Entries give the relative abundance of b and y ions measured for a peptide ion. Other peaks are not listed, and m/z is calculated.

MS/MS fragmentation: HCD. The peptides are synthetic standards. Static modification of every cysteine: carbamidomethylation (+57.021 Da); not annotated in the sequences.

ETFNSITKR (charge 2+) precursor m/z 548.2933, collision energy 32
- 175.119 (357) (y1),
- 231.098 (172) (b2),
- 302.692 (45) (y5++),
- 303.214 (124) (y2),
- 359.714 (124) (y6++),
- 378.166 (17) (b3),
- 404.262 (478) (y3),
- 433.248 (343) (y7++),
- 483.772 (246) (y8++),
- 492.209 (16) (b4),
- 517.346 (360) (y4),
- 604.378 (802) (y5),
- 718.421 (999) (y6),
- 865.489 (764) (y7),
- 966.537 (63) (y8)

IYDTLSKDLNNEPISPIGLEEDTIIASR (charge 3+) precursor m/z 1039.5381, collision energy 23
- 175.119 (66) (y1),
- 262.151 (138) (y2),
- 277.155 (150) (b2),
- 333.188 (334) (y3),
- 392.182 (111) (b3),
- 446.272 (314) (y4),
- 493.229 (131) (b4),
- 517.262 (13) (y9++),
- 559.356 (85) (y5),
- 573.804 (14) (y10++),
- 582.301 (11) (b10++),
- 606.313 (150) (b5),
- 639.322 (87) (b11++),
- 658.856 (23) (y12++),
- 660.404 (169) (y6),
- 693.345 (58) (b6),
- 703.844 (247) (b12++),
- 707.383 (999) (y13++),
- 750.899 (710) (y14++),
- 752.370 (194) (b13++),
- 775.431 (202) (y7),
- 808.912 (108) (b14++),
- 821.440 (57) (b7),
- 852.428 (150) (b15++),
- 855.967 (783) (y16++),
- 900.954 (45) (b16++),
- 904.473 (349) (y8),
- 920.489 (29) (y17++),
- 936.467 (101) (b8),
- 957.496 (45) (b17++),
- 977.510 (52) (y18++),
- 986.007 (31) (b18++),
- 1033.516 (540) (y9),
- 1034.531 (497) (y19++),
- 1042.549 (20) (b19++),
- 1049.551 (177) (b9),
- 1107.070 (13) (b20++),
- 1146.600 (252) (y10),
- 1148.587 (68) (y21++),
- 1163.594 (111) (b10),
- 1203.622 (837) (y11),
- 1212.635 (14) (y22++),
- 1256.151 (47) (y23++),
- 1277.637 (97) (b11),
- 1279.629 (57) (b23++),
- 1312.693 (17) (y24++),
- 1316.706 (124) (y12),
- 1406.680 (640) (b12),
- 1413.758 (905) (y13),
- 1420.730 (39) (y26++),
- 1500.790 (414) (y14),
- 1613.875 (50) (y15),
- 1616.817 (174) (b14),
- 1703.849 (161) (b15),
- 1710.927 (154) (y16)

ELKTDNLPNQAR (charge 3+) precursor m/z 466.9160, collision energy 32
- 175.119 (66) (y1),
- 246.156 (29) (y2),
- 293.159 (241) (y5++),
- 371.229 (8) (b3),
- 374.215 (61) (y3),
- 488.258 (234) (y4),
- 585.310 (999) (y5),
- 587.304 (21) (b5),
- 701.346 (167) (b6),
- 814.430 (19) (b7)

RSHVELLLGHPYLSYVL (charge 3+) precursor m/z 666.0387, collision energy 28
- 132.102 (666) (y1),
- 231.170 (336) (y2),
- 361.701 (88) (b6++),
- 418.243 (54) (b7++),
- 571.825 (275) (b10++),
- 620.352 (59) (b11++),
- 701.883 (439) (b12++),
- 722.394 (38) (b6),
- 758.425 (838) (b13++),
- 758.924 (707) (y13++),
- 801.941 (999) (b14++),
- 835.478 (84) (b7),
- 854.466 (51) (y7),
- 883.473 (759) (b15++),
- 933.007 (356) (b16++),
- 948.562 (107) (b8),
- 991.525 (47) (y8),
- 1005.584 (76) (b9),
- 1142.643 (440) (b10)

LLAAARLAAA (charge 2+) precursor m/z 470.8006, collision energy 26
- 161.092 (47) (y2),
- 227.175 (309) (b2),
- 232.129 (5) (y3),
- 298.213 (64) (b3),
- 298.698 (4) (b6++),
- 322.198 (2) (y7++),
- 345.213 (2) (y4),
- 355.240 (9) (b7++),
- 357.716 (12) (y8++),
- 369.250 (11) (b4),
- 390.758 (17) (b8++),
- 414.259 (19) (y9++),
- 426.277 (8) (b9++),
- 440.287 (2) (b5),
- 501.314 (22) (y5),
- 572.352 (98) (y6),
- 596.388 (12) (b6),
- 643.389 (204) (y7),
- 709.472 (16) (b7),
- 714.426 (999) (y8),
- 780.509 (59) (b8),
- 827.510 (82) (y9),
- 851.546 (15) (b9)